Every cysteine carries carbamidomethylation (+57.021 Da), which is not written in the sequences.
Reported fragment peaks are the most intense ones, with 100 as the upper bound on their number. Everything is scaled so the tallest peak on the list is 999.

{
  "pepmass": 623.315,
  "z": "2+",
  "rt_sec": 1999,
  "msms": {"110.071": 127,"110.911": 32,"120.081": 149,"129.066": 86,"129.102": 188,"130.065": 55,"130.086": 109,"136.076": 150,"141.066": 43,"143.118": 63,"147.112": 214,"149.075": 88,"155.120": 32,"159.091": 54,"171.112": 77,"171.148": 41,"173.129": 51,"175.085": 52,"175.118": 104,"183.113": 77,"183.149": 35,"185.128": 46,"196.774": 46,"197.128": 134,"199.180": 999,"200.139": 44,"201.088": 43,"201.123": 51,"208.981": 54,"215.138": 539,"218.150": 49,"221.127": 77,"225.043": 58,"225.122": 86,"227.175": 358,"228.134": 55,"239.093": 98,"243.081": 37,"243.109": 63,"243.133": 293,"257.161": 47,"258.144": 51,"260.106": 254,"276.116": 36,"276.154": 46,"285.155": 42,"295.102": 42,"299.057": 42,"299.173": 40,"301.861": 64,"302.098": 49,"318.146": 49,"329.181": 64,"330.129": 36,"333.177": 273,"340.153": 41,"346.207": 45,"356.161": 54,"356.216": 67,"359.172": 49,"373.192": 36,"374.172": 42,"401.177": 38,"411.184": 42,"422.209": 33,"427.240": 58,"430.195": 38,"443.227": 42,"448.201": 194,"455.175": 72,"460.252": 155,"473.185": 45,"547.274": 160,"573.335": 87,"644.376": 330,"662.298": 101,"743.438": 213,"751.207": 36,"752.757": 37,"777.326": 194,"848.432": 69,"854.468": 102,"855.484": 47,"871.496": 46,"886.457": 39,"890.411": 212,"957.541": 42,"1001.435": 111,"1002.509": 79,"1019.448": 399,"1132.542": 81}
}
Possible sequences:
- IIEIDDVDGEK (prob. 99%)
PTMs: none; Calculated monoisotopic mass: 1244.6136 Da; Intensity explained: 41%; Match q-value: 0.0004; Cleavage: one end was not made by the enzyme
Fragment annotation: 129.10 y1-H2O, 130.09 y1-NH3, 147.11 y1, 199.18 a2, 227.18 b2, 258.14 y2-H2O, 276.15 y2, 302.10 DGE internal, 330.13 DDV internal, 333.18 y3, 356.22 b3, 430.20 y4-H2O, 448.20 y4, 473.19 EIDD internal, 547.27 y5, 662.30 y6, 777.33 y7, 890.41 y8, 1001.44 y9-H2O, 1019.45 y9, 1132.54 y10

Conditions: Enzyme: trypsin. The mass spectrometer used was Q Exactive, with HCD as the fragmentation method.